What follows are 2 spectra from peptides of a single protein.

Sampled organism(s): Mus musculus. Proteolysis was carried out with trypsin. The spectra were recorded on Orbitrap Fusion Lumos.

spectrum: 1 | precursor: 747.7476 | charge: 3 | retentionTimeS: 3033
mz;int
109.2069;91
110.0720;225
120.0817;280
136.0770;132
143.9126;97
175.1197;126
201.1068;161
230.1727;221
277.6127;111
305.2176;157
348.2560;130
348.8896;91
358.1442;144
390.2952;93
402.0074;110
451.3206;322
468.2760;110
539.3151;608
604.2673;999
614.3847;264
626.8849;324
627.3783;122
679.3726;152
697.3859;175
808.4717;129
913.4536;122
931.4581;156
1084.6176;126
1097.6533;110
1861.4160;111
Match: (tmtpro)-YQTM(ox)SILPMELYK(tmtpro) [99%]
Ions assigned:
Imm-Y: 136.0770
tag ion: 305.2176
internal-PME: 358.1442
y1: 451.3206
b1: 468.2760
y2: 614.3847
b3-H2O: 679.3726
b3: 697.3859
b5-H2O: 913.4536
b5: 931.4581
y6: 1084.6176

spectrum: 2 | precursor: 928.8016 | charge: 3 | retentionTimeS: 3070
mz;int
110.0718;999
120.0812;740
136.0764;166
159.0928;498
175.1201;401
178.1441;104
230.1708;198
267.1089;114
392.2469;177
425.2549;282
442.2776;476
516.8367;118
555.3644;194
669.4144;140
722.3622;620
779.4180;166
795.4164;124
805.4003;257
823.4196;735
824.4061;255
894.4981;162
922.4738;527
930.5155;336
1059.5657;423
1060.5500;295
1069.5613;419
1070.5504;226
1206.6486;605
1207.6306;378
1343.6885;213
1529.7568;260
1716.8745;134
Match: (tmtpro)-SASGDTVFWGEHFEFNNLPAVR [99%]
Ions assigned:
Imm-H: 110.0718
Imm-F: 120.0812
Imm-W: 159.0928
y1: 175.1201
internal-EH: 267.1089
b1: 392.2469
y4-NH3: 425.2549
y4: 442.2776
y5: 555.3644
y6: 669.4144
b5: 722.3622
a6: 795.4164
b6-H2O: 805.4003
b6: 823.4196
b7: 922.4738
y8: 930.5155
y9: 1059.5657
b8: 1069.5613
y10: 1206.6486
y11: 1343.6885
y13: 1529.7568

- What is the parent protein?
  Ras/Rap GTPase-activating protein SynGAP (Syngap1, F6SEU4).

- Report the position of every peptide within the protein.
  SASGDTVFWGEHFEFNNLPAVR (300-321), YQTMSILPMELYK (406-418).

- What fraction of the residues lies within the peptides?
  Sequence coverage: 35/1340 residues, 3%.